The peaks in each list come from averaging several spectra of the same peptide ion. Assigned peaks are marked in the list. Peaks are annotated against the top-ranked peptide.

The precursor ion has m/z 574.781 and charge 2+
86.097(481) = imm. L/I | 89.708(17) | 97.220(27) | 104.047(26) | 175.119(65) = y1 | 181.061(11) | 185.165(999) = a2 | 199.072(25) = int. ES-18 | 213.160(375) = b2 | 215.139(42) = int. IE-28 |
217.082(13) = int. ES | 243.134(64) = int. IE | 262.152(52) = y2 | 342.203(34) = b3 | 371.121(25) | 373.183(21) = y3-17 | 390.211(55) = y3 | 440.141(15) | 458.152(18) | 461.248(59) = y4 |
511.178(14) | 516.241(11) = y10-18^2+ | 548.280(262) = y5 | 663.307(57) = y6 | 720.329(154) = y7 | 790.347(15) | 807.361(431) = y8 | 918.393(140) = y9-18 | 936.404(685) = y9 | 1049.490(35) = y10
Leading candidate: VIESGDSAQSR
Reliability: very strong, 99%
Not ruled out: none close
Modifications: none | Share of listed intensity explained: 96% | Bond coverage: 10 of 10 | Protein's organism: Escherichia coli | Order taken from the database: none

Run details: The sample is from Escherichia coli. Fragmentation used: HCD.